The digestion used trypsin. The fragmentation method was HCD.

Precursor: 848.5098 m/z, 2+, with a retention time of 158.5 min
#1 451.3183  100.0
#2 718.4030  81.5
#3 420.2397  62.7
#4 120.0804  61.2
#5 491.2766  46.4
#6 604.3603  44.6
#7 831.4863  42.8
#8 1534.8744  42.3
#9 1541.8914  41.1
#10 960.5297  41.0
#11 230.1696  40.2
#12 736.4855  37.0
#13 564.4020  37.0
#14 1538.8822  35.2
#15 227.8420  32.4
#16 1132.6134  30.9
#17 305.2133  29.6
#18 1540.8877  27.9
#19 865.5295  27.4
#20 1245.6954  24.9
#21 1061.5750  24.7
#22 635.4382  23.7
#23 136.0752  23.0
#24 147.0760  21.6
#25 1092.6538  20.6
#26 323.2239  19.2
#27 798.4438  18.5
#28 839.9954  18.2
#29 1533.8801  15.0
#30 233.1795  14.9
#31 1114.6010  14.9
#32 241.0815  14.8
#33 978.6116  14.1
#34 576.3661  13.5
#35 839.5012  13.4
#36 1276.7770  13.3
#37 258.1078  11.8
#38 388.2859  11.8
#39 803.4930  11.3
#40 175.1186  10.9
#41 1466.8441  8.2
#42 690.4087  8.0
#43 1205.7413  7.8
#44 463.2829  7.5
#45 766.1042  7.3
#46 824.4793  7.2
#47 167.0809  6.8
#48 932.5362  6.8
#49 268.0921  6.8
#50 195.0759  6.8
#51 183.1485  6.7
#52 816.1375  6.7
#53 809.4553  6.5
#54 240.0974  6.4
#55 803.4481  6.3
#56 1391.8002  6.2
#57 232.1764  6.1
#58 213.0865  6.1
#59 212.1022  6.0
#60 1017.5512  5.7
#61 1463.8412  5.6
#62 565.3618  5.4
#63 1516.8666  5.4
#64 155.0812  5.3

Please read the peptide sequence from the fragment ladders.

The precursor sits at m/z 848.5098 with charge 2+, so the neutral mass is 1695.005 Da.

Beginning at water plus a proton (19.018), read the y ions from the C-terminus:
y1 451.3183: +432.3005 = K(+304.21)
y2 564.4020: +113.0837 = L/I
y3 635.4382: +71.0362 = A
y4 736.4855: +101.0473 = T
y5 865.5295: +129.0440 = E
y6 978.6116: +113.0821 = L/I
y7 1092.6538: +114.0422 = N
y8 1205.7413: +113.0875 = L/I
y9 1276.7770: +71.0357 = A
What is left from the last y ion to MH+: 419.24 = D with the terminal +304.21

Starting from a proton (1.007), the b series reads from the N-terminus:
b1 420.2397: +419.2324 = D with the terminal +304.21
b2 491.2766: +71.0369 = A
b3 604.3603: +113.0837 = L/I
b4 718.4030: +114.0427 = N
b5 831.4863: +113.0833 = L/I
b6 960.5297: +129.0434 = E
b7 1061.5750: +101.0453 = T
b8 1132.6134: +71.0384 = A
b9 1245.6954: +113.0820 = L/I
Beyond the last b ion, up to the whole peptide (MH+, less water): 432.31 = K(+304.21)

The peptide in the match is [TMTpro]-DALNIETAIK[TMTpro], at 1695.006 Da by calculation. The ladders do not distinguish L from I.

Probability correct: 99%
Interpreted peaks: 451.3183 -> y1; 564.4020 -> y2; 635.4382 -> y3; 736.4855 -> y4; 865.5295 -> y5; 978.6116 -> y6; 1092.6538 -> y7; 1205.7413 -> y8; 1276.7770 -> y9; 420.2397 -> b1; 491.2766 -> b2; 604.3603 -> b3; 718.4030 -> b4; 831.4863 -> b5; 960.5297 -> b6; 1061.5750 -> b7; 1132.6134 -> b8; 1245.6954 -> b9; 1114.6010 -> b8-H2O; 463.2829 -> a2; 576.3661 -> a3; 690.4087 -> a4; 803.4930 -> a5; 932.5362 -> a6; 839.5012 -> p-H2O^2; 839.9954 -> p-NH3^2; 305.2133 -> whole tag